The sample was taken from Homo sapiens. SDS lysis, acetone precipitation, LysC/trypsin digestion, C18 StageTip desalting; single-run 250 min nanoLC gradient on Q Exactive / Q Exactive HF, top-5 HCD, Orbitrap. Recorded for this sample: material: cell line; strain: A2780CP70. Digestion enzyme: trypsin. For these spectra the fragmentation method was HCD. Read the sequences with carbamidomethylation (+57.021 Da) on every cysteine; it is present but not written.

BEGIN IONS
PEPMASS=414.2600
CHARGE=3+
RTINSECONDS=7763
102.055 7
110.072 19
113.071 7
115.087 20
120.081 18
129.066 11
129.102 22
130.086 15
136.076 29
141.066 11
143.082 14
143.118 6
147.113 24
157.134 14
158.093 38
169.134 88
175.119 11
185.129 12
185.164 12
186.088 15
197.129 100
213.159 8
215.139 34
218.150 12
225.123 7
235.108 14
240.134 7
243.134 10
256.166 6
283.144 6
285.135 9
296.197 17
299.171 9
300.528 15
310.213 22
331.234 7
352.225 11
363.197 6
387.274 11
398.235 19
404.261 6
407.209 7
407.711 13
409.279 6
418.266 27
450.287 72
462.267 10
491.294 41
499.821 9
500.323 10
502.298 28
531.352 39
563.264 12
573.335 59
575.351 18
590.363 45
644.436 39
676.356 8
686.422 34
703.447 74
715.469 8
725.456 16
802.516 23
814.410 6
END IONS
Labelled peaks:
y1 +K: 147.113
y3 +TR: 404.261
y4 +S: 491.294
y5 +V: 590.363
y6 +L: 703.447
y6^2: 352.225
y7 +V: 802.516
y8^2 +P: 450.287
y8^3: 300.528
y9^2 +V: 499.821
b2 +EI: 243.134
y1-H2O: 129.102
y1-NH3: 130.086
y5-NH3: 573.335
y6-NH3: 686.422
b2-H2O: 225.123
a1: 102.055
a2: 215.139
internal VPV: 296.197
internal IVP: 310.213
internal IVPV: 409.279
y9^2 isotope: 500.323
Top candidate: EIVPVLVSTRK (confidence 99%)
PTMs: none; Precursor mass error: +2.5 ppm; Explained intensity: 42%; Source protein: Acetyl-CoA acetyltransferase, cytosolic (ACAT2, Q9BWD1); Precursor neutral mass: 1239.758 Da; Residues the ladder does not order: E1-I2, T9-R10